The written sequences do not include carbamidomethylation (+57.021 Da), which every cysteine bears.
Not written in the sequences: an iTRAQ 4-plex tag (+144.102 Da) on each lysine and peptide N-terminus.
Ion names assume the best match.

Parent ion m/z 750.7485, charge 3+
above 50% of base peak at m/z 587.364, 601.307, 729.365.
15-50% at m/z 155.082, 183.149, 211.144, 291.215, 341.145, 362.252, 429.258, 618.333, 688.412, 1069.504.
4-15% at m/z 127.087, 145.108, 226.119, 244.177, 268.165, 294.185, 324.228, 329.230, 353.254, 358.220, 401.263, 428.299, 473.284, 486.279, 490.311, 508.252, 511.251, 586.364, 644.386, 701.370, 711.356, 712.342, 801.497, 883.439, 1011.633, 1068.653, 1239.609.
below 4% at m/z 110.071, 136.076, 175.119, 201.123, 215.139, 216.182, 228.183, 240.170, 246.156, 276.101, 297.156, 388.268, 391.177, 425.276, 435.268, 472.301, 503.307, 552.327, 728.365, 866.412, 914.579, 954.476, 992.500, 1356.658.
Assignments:
y4	587.364
b6	729.365
b5	601.307
y5	688.412
int. DQP	341.145
y2	362.252
y1	291.215
int. PL-CO	183.149
int. PL	211.144
b10	1069.504
b3	429.258
int. PG	155.082
int. QP	226.119
y6	801.497
whole tag	145.108
b4	486.279
y8	1011.633
b2	358.220
y3-NH3	473.284
y4(2+)	294.185
int. LGP	268.165
a6	701.370
y3	490.311
y9	1068.653
int. PGADLG	511.251
b12	1239.609
b1	244.177
int. PG-CO	127.087
b8	883.439
b6-H2O	711.356
int. PLI	324.228
a3	401.263
b6-NH3	712.342
b9	954.476
y7	914.579
b8-NH3	866.412
int. PLIT	425.276
y3-H2O	472.301
int. PQA	297.156
a1	216.182
int. IT	215.139
Plausible peptides: {"VNAGDQPGADLGPLITPQAK": 0.99}
Chemical formula: C93[13C]6H164N26[15N]2O31 | Calculated mass: 2249.2259 Da | Precursor error: -1.0 ppm | Share of listed intensity explained: 87% | Backbone bonds with an ion: 18 of 19 | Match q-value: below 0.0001 | Protein match: Methylmalonate-semialdehyde/malonate-semialdehyde dehydrogenase [acylating], mitochondrial (Aldh6a1, Q9EQ20) | Protein positions: 345-364 | Precursor neutral mass: 2249.224 Da | Stretches of unproven order: P7-G8

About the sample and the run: The biological source of the sample is Mus musculus. Conditions of this sample: material: sperm; itraq mix: Cmtm4 knockout and wild type. Digest: trypsin. Measurements were performed with Q Exactive as the instrument.